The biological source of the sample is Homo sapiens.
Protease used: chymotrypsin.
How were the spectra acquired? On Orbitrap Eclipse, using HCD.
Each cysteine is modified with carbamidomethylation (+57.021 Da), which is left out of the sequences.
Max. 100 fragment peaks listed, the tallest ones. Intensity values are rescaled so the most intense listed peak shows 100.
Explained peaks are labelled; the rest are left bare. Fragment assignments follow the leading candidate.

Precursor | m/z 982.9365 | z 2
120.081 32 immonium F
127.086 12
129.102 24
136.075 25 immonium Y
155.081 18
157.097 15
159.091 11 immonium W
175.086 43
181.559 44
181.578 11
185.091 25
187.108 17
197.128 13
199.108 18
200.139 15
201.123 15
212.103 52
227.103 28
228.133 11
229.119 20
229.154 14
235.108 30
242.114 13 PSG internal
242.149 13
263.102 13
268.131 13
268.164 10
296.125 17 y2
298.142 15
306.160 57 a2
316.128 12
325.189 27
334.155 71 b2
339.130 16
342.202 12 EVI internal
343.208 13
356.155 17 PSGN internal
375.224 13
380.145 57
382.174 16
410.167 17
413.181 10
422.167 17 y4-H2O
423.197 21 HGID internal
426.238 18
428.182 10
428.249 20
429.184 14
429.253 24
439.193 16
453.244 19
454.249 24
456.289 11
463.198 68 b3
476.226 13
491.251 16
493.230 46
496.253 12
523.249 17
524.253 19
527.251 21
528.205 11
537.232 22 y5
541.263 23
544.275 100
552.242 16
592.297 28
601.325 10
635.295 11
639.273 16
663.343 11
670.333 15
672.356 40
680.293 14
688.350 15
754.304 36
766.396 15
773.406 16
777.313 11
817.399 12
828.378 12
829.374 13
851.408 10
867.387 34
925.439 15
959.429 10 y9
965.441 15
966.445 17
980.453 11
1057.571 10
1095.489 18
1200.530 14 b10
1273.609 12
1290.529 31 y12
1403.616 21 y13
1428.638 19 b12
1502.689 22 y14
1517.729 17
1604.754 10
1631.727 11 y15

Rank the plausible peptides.
1. FWEVISDEHGIDPSGNY (99%)

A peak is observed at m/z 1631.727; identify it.
m/z 1631.727 corresponds to y15, i.e. the last 15 residues (EVISDEHGIDPSGNY), charge 1+.